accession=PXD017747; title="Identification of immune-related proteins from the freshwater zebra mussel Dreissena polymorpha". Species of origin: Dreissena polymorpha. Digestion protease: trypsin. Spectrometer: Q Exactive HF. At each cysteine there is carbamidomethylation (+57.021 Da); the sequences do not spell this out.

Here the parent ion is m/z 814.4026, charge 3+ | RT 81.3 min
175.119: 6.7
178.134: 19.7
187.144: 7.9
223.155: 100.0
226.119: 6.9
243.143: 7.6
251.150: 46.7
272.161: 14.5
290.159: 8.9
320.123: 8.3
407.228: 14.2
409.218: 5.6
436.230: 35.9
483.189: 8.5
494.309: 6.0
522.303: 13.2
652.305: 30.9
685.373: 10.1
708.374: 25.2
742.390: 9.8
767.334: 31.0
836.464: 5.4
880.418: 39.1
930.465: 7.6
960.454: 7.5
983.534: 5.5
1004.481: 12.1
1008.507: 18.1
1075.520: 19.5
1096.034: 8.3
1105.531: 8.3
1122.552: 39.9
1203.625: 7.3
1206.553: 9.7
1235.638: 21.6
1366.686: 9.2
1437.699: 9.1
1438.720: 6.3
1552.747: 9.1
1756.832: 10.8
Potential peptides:
1) HISALYGFDAMINKLDTDFNR 99%
Chemical formula: C109H165N29O33S; Theoretical neutral mass: 2440.1845 Da; Precursor error: +0.6 ppm; Cleavages seen: 16 of 20; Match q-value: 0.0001; Residues whose order the peaks leave open: H1-I2, S3-A4, T17-D18, F19-N20
Fragment assignments:
* 223.155 = a2
* 251.150 = b2
* 1122.552 = y9
* 880.418 = y7
* 436.230 = y3
* 767.334 = y6
* 652.305 = y5
* 1235.638 = y10
* 1075.520 = b10
* 1008.507 = y8
* 272.161 = int(ISA)
* 522.303 = b5
* 1004.481 = b9
* 1756.832 = y15
* 685.373 = b6
* 742.390 = b7
* 1206.553 = b11
* 1366.686 = y11
* 1552.747 = y13
* 1437.699 = y12
* 483.189 = int(YGFD)
* 1105.531 = y9-NH3
* 1096.034 = y19++
* 320.123 = int(GFD)
* 243.143 = int(NK)
* 960.454 = y16++
* 175.119 = y1
* 494.309 = a5
* 409.218 = b4